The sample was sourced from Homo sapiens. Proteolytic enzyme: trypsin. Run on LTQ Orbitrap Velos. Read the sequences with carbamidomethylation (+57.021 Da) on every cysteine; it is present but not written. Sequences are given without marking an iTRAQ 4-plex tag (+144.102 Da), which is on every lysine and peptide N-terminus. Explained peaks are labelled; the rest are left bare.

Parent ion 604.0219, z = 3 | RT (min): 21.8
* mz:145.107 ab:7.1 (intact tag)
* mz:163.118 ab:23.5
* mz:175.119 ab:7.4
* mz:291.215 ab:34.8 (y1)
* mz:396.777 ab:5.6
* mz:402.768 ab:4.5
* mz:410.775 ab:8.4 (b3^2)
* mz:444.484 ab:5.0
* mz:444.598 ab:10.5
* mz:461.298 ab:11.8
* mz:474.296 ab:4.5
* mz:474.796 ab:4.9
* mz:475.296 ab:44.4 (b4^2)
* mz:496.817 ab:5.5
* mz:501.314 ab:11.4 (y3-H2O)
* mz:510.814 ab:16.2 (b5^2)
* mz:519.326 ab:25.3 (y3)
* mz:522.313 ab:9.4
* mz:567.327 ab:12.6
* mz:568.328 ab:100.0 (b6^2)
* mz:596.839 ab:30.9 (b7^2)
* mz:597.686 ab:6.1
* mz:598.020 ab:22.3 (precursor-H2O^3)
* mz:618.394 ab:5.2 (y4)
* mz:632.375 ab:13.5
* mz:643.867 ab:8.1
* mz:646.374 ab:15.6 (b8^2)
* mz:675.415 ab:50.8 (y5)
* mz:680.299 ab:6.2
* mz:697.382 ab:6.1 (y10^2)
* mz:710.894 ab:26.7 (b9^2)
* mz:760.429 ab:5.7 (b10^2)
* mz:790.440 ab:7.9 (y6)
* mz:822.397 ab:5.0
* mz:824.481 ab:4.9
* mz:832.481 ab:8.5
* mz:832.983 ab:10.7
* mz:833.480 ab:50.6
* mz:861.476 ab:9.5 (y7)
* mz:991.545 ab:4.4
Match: KKMEADGVEVK (99%)
Precursor error: -4.3 ppm
Explained intensity: 66%
Backbone bonds with an ion: 9 of 10
From protein: Protein Red (IK, Q13123)
Location: 543-553
Residues the ladder does not order: K2-M3